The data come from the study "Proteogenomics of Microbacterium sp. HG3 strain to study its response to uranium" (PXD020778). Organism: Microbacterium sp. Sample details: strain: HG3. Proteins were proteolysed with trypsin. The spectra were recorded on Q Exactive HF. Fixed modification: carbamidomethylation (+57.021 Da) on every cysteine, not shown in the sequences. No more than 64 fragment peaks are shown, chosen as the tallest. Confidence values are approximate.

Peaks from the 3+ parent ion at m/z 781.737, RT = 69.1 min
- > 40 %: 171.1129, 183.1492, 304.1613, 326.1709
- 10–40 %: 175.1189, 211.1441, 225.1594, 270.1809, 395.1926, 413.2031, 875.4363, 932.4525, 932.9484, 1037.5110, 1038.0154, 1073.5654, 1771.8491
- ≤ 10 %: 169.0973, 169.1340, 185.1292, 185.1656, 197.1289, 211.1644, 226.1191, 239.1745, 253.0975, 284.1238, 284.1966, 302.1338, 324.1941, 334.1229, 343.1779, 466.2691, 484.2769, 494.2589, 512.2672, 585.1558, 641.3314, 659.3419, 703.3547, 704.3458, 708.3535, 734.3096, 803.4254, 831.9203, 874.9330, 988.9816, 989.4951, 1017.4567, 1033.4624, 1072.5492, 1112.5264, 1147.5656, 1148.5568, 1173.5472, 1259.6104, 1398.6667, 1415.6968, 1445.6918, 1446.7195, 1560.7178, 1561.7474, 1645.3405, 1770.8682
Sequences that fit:
#1 AVVPLDSVFPQGVTTEQRDER - fairly confident, 90%
Modifications: none | Formula: C101H163N29O35 | Explained intensity: 69% | Cleavages seen: 9 of 20 | Observed mass: 2342.189 Da
Peak assignments: 175.1189 -> y1; 304.1613 -> y2; 703.3547 -> y5; 1415.6968 -> y12; 708.3535 -> y12++; 874.9330 -> y15++; 932.4525 -> y16++; 988.9816 -> y17++; 1037.5110 -> y18++; 171.1129 -> b2; 270.1809 -> b3; 343.1779 -> y5-H2O++; 1017.4567 -> y8-NH3; 1173.5472 -> y10-NH3; 1398.6667 -> y12-NH3; 169.1340 -> internal VP-CO; 183.1492 -> internal PL-CO; 197.1289 -> internal VP; 211.1441 -> internal PL; 226.1191 -> internal PQ; 284.1238 -> internal DSV-H2O; 302.1338 -> internal DSV; 326.1709 -> internal PLD; 413.2031 -> internal PLDS; 659.3419 -> internal PLDSVF; 875.4363 -> y15++ iso1; 932.9484 -> y16++ iso1